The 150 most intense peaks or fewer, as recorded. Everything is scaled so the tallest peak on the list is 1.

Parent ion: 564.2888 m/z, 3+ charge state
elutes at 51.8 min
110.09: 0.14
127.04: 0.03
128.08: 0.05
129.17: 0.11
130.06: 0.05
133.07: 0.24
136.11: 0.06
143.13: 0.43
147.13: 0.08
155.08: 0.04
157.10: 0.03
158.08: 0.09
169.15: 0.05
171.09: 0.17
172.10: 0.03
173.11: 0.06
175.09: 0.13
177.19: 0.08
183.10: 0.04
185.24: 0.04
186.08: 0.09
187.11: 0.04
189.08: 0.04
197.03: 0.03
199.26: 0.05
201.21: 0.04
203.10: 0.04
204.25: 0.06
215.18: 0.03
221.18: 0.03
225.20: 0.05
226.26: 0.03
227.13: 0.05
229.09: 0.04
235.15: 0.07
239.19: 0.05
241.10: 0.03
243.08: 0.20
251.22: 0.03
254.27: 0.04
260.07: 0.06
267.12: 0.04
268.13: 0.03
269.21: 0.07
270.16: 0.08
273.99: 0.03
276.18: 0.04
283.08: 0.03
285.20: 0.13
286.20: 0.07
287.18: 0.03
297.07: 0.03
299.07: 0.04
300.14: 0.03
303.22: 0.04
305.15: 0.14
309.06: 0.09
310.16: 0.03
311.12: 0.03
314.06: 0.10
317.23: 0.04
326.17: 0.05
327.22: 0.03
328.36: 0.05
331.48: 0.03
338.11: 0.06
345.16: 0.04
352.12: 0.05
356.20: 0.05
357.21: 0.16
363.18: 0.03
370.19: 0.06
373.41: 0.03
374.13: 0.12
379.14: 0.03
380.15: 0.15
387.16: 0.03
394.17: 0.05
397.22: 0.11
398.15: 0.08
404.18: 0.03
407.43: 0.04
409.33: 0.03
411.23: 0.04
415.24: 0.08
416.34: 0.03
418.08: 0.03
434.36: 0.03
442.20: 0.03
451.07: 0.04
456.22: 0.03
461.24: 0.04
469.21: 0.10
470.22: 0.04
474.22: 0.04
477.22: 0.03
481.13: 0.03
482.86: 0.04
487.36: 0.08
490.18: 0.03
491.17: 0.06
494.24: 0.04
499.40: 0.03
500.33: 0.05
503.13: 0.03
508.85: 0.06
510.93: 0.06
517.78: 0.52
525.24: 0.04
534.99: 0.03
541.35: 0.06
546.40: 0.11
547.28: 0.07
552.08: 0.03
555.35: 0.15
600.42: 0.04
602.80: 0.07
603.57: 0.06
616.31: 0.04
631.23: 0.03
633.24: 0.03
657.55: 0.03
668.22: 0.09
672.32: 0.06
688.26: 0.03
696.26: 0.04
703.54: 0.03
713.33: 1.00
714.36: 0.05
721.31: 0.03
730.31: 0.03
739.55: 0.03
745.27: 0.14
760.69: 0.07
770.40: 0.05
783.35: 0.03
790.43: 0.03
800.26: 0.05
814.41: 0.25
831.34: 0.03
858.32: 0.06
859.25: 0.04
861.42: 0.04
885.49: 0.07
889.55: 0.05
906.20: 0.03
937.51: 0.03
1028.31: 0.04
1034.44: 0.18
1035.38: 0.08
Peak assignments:
147.13	y1 +K
305.15	y3 +TG
404.18	y4 +V
541.35	y5 +H
672.32	y6 +M
937.51	y8 +HQ
1034.44	y9 +P
517.78	y9++
668.22	y12++ +MGI
171.09	b2 +GL
285.20	b3 +N
356.20	b4 +A
487.36	b5 +M
129.17	y1-H2O
186.08	y2-H2O
143.13	a2
469.21	y8++ or b5-H2O
110.09	imm. H
1035.38	y9 M+1
Putative peptide: GLNAMGIPHQMHVTGK - 0.99
PTMs: none
Elemental formula: C72H119N23O20S2
Theoretical neutral mass: 1689.8443 Da
Error: +0.2 ppm
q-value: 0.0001
Order not fixed by the main ion series: G1-L2, G6-I7, H9-Q10, T14-G15

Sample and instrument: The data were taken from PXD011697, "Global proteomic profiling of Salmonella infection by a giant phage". The sample material stems from Salmonella phage SPN3US. Sample details: material: cells; medium: M9CA medium with glucose. The peptides come from proteins digested with trypsin. Analysis was carried out on Orbitrap Fusion Lumos. Fragments were measured at unit resolution, so match them within 0.5 m/z.